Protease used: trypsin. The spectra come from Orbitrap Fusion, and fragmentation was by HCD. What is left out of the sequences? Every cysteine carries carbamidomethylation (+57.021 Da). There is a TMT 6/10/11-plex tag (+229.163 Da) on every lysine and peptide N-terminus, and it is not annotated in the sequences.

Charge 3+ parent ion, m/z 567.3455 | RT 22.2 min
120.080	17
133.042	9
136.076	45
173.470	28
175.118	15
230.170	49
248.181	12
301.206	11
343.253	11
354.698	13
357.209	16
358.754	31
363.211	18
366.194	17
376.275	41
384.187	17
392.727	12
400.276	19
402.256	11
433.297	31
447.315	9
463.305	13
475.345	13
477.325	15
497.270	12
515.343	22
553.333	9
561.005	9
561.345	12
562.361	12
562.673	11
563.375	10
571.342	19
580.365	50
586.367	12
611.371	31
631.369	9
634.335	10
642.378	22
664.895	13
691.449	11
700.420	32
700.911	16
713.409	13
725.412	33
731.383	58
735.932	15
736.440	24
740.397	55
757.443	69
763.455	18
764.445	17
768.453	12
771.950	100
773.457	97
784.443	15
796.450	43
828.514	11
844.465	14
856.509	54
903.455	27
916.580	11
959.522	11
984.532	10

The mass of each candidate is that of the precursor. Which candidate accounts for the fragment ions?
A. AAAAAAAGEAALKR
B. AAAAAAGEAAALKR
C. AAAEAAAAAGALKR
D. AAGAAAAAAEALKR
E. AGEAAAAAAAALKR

Choose D, AAGAAAAAAEALKR. How many b and y ions match? 9 for A, 8 for B, 7 for C, 12 for D and 6 for E.

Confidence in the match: confident, 99%
Assigned peaks: [(175.118, "y1"), (230.170, "intact tag"), (301.206, "b1"), (358.754, "y4++"), (515.343, "y2-NH3"), (553.333, "b5-H2O"), (561.345, "parent-H2O+++"), (571.342, "b5"), (642.378, "b6"), (664.895, "y12++"), (700.420, "y13++"), (713.409, "b7"), (763.455, "b13++"), (784.443, "b8"), (828.514, "y5-NH3"), (916.580, "y6"), (984.532, "b10")]